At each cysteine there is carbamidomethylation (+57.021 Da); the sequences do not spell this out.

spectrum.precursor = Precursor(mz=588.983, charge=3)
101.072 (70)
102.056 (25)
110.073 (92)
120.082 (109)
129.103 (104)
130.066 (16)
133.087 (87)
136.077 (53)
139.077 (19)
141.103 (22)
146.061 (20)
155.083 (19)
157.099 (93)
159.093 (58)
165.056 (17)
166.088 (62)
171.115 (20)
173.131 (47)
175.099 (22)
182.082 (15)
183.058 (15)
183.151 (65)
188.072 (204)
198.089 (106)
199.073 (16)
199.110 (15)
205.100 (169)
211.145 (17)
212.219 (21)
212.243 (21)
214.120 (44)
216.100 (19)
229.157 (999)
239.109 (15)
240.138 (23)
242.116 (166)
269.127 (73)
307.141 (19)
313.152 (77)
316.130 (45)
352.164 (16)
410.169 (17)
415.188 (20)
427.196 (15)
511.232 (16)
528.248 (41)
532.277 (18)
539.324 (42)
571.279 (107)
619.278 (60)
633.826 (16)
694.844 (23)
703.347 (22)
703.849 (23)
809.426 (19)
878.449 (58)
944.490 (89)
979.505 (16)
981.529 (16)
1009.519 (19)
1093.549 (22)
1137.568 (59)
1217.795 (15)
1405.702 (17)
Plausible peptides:
* [Delta:H(2)C(2)]-TNANTPDRLQQASLPL: very low, 30%
Observed mass: 1763.927 Da
Annotation:
101.072 (70) (immonium Q)
102.056 (25) (unknown)
110.073 (92) (unknown)
120.082 (109) (unknown)
129.103 (104) (unknown)
130.066 (16) (unknown)
133.087 (87) (unknown)
136.077 (53) (unknown)
139.077 (19) (unknown)
141.103 (22) (unknown)
146.061 (20) (unknown)
155.083 (19) (unknown)
157.099 (93) (unknown)
159.093 (58) (unknown)
165.056 (17) (unknown)
166.088 (62) (unknown)
171.115 (20) (unknown)
173.131 (47) (unknown)
175.099 (22) (unknown)
182.082 (15) (unknown)
183.058 (15) (unknown)
183.151 (65) (unknown)
188.072 (204) (unknown)
198.089 (106) (unknown)
199.073 (16) (unknown)
199.110 (15) (unknown)
205.100 (169) (unknown)
211.145 (17) (y2-H2O)
212.219 (21) (unknown)
212.243 (21) (unknown)
214.120 (44) (a2)
216.100 (19) (unknown)
229.157 (999) (y2)
239.109 (15) (unknown)
240.138 (23) (unknown)
242.116 (166) (b2)
269.127 (73) (unknown)
307.141 (19) (unknown)
313.152 (77) (b3)
316.130 (45) (unknown)
352.164 (16) (unknown)
410.169 (17) (b4-NH3)
415.188 (20) (unknown)
427.196 (15) (b4)
511.232 (16) (unknown)
528.248 (41) (b5)
532.277 (18) (unknown)
539.324 (42) (unknown)
571.279 (107) (unknown)
619.278 (60) (unknown)
633.826 (16) (unknown)
694.844 (23) (unknown)
703.347 (22) (b13-H2O++)
703.849 (23) (b13-NH3++)
809.426 (19) (unknown)
878.449 (58) (unknown)
944.490 (89) (unknown)
979.505 (16) (unknown)
981.529 (16) (unknown)
1009.519 (19) (b9)
1093.549 (22) (unknown)
1137.568 (59) (b10)
1217.795 (15) (unknown)
1405.702 (17) (b13-H2O)

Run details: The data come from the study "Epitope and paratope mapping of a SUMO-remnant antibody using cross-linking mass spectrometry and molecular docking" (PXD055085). Organism of origin: Oryctolagus sp. 'Rabbit_OD'. The study characterises a rabbit SUMO-remnant antibody that enriches peptides carrying the NQTGG remnant. It uses de novo sequencing of the antibody after digestion with different proteases, and cross-linking of the antibody with NQTGG-containing peptides, to map the paratope and key residues in the complementarity-determining regions. Conditions of this sample: material: purified SUMO-remnant antibody; treatment: cross-linked with NQTGG peptide (DSS). Proteins were proteolysed with chymotrypsin.